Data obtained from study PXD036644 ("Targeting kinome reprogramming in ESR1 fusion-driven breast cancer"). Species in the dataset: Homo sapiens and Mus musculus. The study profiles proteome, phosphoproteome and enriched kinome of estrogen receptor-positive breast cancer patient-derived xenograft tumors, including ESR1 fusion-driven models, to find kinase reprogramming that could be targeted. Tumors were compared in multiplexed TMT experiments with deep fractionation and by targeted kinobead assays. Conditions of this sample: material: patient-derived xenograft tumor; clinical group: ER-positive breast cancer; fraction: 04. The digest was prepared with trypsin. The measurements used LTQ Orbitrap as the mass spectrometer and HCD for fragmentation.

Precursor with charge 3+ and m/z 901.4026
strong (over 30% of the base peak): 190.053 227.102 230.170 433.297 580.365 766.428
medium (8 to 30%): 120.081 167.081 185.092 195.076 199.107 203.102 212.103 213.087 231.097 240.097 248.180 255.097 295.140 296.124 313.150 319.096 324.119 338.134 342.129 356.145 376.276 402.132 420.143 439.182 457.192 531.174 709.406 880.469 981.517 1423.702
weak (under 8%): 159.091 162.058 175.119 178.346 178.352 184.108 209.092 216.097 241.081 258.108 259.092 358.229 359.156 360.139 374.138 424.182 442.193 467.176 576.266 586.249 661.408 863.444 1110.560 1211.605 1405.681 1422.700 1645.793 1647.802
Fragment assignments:
- 376.276: y1
- 433.297: y2
- 580.365: y3
- 709.406: y4
- 766.428: y5
- 880.469: y6
- 981.517: y7
- 1110.560: y8
- 1211.605: y9
- 1422.700: y11
- 190.053: b1
- 319.096: b2
- 420.143: b3
- 863.444: y6-NH3
- 1405.681: y11-NH3
- 255.097: b2-CH4SO
- 356.145: b3-CH4SO
- 402.132: b3-H2O
- 531.174: b4-H2O
- 162.058: a1
- 184.108: internal PN-CO
- 199.107: internal PE-CO
- 203.102: internal ET-CO
- 209.092: internal PE-H2O
- 212.103: internal PN
- 213.087: internal ET-H2O
- 216.097: internal NT
- 227.102: internal PE
- 231.097: internal ET
- 240.097: internal EQ-H2O
- 241.081: internal EE-H2O
- 258.108: internal EQ
- 259.092: internal EE
- 295.140: internal PNT-H2O
- 313.150: internal PNT
- 342.129: internal ETE-H2O
- 359.156: internal TEQ
- 360.139: internal ETE
- 442.193: internal PNTE
- 457.192: internal PEET
- 120.081: Imm-F
- 230.170: intact tag
- 1423.702: y11 iso1
Sequence: (ac)-M(ox)ETEQPEETFPNTETNGEFGK(tmt)
Confidence: almost certain, 99%
PTMs: acetylation on the N-terminus, oxidation on M1 and a TMT 6/10/11-plex tag on K21; Chemical formula: C112[13C]4H173N26[15N]O45S; Precursor mass error: -1.6 ppm; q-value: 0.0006; Order not fixed by the main ion series: E4-F10, P11-N12